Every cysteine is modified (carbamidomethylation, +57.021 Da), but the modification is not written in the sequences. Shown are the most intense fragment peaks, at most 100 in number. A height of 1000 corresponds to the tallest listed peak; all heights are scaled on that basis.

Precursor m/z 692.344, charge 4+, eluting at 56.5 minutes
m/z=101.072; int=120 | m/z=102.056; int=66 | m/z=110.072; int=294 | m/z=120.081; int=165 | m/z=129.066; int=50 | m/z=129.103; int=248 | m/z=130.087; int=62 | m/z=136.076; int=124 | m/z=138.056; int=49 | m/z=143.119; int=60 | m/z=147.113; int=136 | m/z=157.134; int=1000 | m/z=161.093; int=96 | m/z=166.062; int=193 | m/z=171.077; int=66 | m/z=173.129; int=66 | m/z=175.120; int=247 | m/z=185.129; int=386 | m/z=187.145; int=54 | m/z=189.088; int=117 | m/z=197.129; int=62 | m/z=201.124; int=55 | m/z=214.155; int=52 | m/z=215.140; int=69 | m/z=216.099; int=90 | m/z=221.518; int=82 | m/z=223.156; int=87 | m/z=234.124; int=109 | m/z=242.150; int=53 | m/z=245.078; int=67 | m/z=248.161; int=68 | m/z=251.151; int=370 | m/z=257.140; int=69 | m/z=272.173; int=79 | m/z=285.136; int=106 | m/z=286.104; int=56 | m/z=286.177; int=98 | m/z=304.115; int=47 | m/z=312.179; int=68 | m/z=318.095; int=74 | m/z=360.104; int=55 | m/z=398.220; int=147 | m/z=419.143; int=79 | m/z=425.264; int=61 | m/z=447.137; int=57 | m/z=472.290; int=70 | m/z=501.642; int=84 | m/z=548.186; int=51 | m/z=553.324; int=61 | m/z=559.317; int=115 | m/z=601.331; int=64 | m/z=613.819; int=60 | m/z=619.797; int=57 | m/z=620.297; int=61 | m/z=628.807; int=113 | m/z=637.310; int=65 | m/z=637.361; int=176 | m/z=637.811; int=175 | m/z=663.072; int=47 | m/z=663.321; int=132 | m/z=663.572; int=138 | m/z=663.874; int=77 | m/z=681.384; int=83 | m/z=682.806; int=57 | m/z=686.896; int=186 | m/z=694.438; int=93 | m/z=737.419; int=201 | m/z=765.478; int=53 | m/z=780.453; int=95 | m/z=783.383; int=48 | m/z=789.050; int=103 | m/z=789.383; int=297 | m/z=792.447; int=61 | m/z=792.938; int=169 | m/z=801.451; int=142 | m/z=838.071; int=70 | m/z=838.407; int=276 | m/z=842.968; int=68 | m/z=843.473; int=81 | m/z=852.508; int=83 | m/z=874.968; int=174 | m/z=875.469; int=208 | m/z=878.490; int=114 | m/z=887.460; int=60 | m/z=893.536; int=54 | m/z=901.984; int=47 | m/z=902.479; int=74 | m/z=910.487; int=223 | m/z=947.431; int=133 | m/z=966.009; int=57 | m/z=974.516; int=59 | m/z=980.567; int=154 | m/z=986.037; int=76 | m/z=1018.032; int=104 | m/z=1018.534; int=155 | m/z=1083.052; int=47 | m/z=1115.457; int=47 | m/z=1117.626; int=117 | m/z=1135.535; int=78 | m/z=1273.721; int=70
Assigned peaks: 157.134: a2 | 185.129: b2 | 110.072: imm(H) | 175.120: y1 | 910.487: y16²⁺ | 875.469: y15²⁺ 13C | 737.419: y13²⁺ | 686.896: y12²⁺ | 637.361: y11²⁺ | 874.968: y15²⁺ | 792.938: y14-NH3²⁺ | 1018.534: y18²⁺ 13C | 980.567: y8 | 801.451: y14²⁺ | 101.072: imm(Q) | 1117.626: y9 | 559.317: y9²⁺ | 878.490: y16-CH4SO²⁺ | 1018.032: y18²⁺ | 286.177: b3 | 780.453: y6 | 681.384: y5 | 843.473: y15-CH4SO²⁺ 13C | 419.143: TSDD internal | 986.037: y18-CH4SO²⁺ | 318.095: SDD internal | 1273.721: y11 | 842.968: y15-CH4SO²⁺ | 312.179: y2 | 102.056: imm(E) | 553.324: y4 | 425.264: y3 | 792.447: y14-H2O²⁺ | 974.516: y17²⁺ | 966.009: y17-NH3²⁺ | 447.137: SDDE internal | 286.104: TSD-H2O internal | 360.104: DDE internal | 893.536: y7 | 304.115: TSD internal
Best hit: AITSDDESQAM[Oxidation]QTVGVHSIVQQLHR (almost certain)
Mods: oxidation on M11; Formula: C114H188N36O42S; Theoretical neutral mass: 2765.3403 Da; Backbone bonds with an ion: 19 of 24; From protein: Ribosomal protein S6 kinase alpha-3 (RPS6KA3, P51812); Residues the ladder does not order: A1-I2, S4-E7, G15-V16

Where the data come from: Sample origin: Homo sapiens. The sample: material: bladder tissue; method: LC-MS/MS, Q Exactive HF. Fragmented using HCD.